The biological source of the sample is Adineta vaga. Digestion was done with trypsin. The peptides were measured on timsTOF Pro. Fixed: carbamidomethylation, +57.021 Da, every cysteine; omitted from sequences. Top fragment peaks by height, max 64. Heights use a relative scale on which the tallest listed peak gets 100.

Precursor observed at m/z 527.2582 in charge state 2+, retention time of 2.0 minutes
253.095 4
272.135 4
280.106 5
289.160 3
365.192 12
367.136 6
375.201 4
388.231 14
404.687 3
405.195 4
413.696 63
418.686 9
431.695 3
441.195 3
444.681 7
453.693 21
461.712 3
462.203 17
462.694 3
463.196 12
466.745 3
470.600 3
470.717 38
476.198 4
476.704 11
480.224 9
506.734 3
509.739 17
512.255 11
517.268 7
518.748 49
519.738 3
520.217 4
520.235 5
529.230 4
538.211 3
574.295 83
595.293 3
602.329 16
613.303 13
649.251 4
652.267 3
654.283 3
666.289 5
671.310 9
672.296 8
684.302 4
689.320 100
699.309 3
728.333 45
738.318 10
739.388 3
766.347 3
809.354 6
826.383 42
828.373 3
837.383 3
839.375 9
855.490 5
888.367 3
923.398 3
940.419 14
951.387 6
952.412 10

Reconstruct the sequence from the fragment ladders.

The uncharged mass of the precursor at m/z 527.2582 (2+) is 1052.502 Da.

y ions: C-terminus first, starting mass water plus a proton (19.018):
y2 289.160: +270.142 = a mass that would fit N + R
y3 388.231: +99.071 = V
y4 517.268: +129.037 = E
y5 574.295: +57.027 = G
y6 689.320: +115.025 = D
y7 826.383: +137.063 = H
y8 940.419: +114.036 = N
Mass difference, last y ion to MH+: 113.09 = L/I

b-ion ladder, read starting at the N-terminus, from a single proton (1.007):
b? 365.192: +364.185 = an unresolved gap
b? 480.224: +115.032 = D
b? 666.289: +186.065 = a mass that would fit W, or A + D, or E + G
Beyond the last b ion, up to the whole peptide (MH+, less water): 369.21 = an unresolved gap

What the steps support is LNHDGEV<270.142>; they leave the rest open. I and L are not distinguished.

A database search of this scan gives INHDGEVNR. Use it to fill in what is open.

270.142 = NR (calculated 270.144)
Calculated mass 1052.500 Da; observed 1052.502 Da.

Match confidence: secure
Annotated peaks: 253.095 = int(HD) | 272.135 = y2-NH3 | 289.160 = y2 | 365.192 = b3 | 367.136 = int(NHD) | 388.231 = y3 | 404.687 = y7-H2O++ | 413.696 = y7++ | 431.695 = b8-NH3++ | 461.712 = y8-H2O++ | 462.203 = b4-H2O | 463.196 = b4-NH3 | 470.717 = y8++ | 480.224 = b4 | 517.268 = y4 | 518.748 = precursor-NH3++ | 520.217 = b5-NH3 | 574.295 = y5 | 649.251 = b6-NH3 | 666.289 = b6 | 671.310 = y6-H2O | 672.296 = y6-NH3 | 689.320 = y6 | 809.354 = y7-NH3 | 826.383 = y7 | 923.398 = y8-NH3 | 940.419 = y8